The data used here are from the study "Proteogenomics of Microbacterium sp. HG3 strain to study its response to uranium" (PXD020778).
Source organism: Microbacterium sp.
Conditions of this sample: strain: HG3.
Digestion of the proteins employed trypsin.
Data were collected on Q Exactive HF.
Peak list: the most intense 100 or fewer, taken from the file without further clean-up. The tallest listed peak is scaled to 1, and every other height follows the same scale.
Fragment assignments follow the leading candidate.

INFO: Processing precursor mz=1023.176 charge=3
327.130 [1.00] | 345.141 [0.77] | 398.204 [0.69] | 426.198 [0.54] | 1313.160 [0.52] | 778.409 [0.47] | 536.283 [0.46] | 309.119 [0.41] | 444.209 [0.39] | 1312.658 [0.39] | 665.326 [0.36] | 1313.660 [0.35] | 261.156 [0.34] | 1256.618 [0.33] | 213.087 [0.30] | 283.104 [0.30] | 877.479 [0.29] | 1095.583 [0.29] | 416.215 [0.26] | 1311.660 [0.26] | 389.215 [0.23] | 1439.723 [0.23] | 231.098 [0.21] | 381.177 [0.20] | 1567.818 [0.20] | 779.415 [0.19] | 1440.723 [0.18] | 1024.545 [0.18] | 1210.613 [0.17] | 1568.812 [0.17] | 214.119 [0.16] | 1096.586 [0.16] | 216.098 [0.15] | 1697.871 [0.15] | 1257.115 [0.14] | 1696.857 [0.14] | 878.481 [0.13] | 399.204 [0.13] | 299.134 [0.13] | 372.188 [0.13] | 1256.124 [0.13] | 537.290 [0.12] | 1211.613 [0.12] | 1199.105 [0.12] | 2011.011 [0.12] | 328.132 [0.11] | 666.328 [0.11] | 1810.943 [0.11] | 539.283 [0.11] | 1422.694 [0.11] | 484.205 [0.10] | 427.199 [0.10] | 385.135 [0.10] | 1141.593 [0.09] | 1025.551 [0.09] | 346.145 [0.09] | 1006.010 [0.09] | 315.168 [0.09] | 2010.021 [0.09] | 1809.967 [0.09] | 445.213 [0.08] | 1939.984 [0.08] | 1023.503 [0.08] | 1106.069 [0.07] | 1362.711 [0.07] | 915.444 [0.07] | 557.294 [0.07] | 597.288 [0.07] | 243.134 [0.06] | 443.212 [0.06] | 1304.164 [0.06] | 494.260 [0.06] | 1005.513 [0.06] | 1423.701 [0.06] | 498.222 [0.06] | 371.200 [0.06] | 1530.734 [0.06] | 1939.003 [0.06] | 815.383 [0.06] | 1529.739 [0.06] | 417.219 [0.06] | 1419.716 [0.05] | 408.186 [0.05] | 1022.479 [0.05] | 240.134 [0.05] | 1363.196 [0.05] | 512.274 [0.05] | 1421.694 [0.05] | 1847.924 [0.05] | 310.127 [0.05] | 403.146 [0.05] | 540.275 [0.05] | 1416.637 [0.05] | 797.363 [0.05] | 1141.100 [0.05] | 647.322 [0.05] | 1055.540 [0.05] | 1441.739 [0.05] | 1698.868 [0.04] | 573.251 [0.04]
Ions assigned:
y3 +GGK	261.156
y4 +Q	389.215
y5 +F	536.283
y6 +E	665.326
y7 +L	778.409
y8 +V	877.479
y10 +AF	1095.583
y11 +D	1210.613
y12 +T	1311.660
y13 +Q	1439.723
y14 +K	1567.818
y15 +E	1696.857
y18 +AEL	2010.021
y18 2+	1005.513
y21 2+ +ATV	1141.100
y23 2+ +DD	1256.124
y24 2+ +L	1312.658
b2 +ET	231.098
b3 +N	345.141
b4 +V	444.209
b5 +L	557.294
y4-NH3	372.188
y6-H2O	647.322
y13-NH3	1422.694
b2-H2O	213.087
b3-H2O	327.130
b4-H2O	426.198
b5-H2O	539.283
a4	416.215
int(NV)	214.119
int(TN)	216.098
int(EL)	243.134
int(TNV)	315.168
int(DDAT)	403.146
int(VLDD)	443.212
b3-H2O isotope	328.132
b3 isotope	346.145
a4 isotope	417.219
b4-H2O isotope	427.199
b4 isotope	445.213
y5 isotope	537.290
y6 isotope	666.328
y7 isotope	779.415
y8 isotope	878.481
y18 2+ isotope	1006.010
y10 isotope	1096.586
y21 2+ isotope	1141.593
y11 isotope	1211.613
y23 2+ isotope	1256.618
y23 2+ 2nd isotope	1257.115
y24 2+ isotope	1313.160
y24 2+ 2nd isotope	1313.660
y13-NH3 isotope	1423.701
y13 isotope	1440.723
y14 isotope	1568.812
y15 isotope	1697.871
y15 2nd isotope	1698.868
y18 isotope	2011.011
Matches: {"ETNVLDDATVAELEKQTDAFVLEFQGGK": 0.99}
Molecular formula: C134H211N33O49 | Share of listed intensity explained: 74% | Cleavages seen: 18 of 27 | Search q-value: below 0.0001 | Neutral mass: 3066.506 Da | Residues the ladder does not order: E1-T2, A8-V10, A11-L13, A19-F20, G26-K28